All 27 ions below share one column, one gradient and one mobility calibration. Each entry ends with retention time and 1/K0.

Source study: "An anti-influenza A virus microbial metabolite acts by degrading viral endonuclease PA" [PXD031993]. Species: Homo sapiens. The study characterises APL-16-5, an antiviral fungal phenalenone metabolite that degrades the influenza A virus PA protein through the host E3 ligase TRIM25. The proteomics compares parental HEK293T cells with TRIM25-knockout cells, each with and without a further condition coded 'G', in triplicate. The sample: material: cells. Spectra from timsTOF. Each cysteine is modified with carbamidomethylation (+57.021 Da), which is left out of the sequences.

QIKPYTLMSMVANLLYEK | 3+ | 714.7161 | 89.3 min | 0.899
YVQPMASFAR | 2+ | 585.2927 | 37.7 min | 0.910
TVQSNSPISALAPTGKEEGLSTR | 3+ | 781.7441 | 41.7 min | 0.962
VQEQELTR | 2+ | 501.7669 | 9.6 min | 0.843
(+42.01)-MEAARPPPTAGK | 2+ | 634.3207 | 19.6 min | 0.965
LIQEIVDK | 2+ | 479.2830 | 29.1 min | 0.821
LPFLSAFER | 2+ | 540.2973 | 70.7 min | 0.887
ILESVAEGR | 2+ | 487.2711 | 19.7 min | 0.835
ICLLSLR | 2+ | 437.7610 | 52.3 min | 0.830
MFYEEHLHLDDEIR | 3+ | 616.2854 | 45.1 min | 0.886
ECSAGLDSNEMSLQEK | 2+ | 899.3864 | 29.4 min | 1.102
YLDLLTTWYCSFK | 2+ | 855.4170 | 86.8 min | 1.109
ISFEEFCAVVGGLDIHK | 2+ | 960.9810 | 78.5 min | 1.224
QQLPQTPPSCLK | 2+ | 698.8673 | 27.4 min | 0.992
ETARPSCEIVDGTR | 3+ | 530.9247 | 14.4 min | 0.837
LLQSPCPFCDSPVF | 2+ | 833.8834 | 78.3 min | 1.067
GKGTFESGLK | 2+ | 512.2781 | 10.6 min | 0.865
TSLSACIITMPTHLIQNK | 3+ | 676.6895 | 64.7 min | 0.875
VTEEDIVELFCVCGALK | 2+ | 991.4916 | 83.9 min | 1.234
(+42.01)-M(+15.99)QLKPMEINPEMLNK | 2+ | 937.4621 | 35.6 min | 1.141
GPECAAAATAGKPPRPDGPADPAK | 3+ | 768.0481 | 15.2 min | 1.004
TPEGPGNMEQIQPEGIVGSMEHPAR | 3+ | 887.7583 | 53.4 min | 1.112
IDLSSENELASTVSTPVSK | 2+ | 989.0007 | 52.4 min | 1.199
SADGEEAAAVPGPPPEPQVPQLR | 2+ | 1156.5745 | 51.3 min | 1.241
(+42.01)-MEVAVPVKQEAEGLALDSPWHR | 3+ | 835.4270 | 73.9 min | 1.100
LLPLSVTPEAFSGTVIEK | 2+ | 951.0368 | 77.6 min | 1.143
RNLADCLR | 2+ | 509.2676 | 16.0 min | 0.856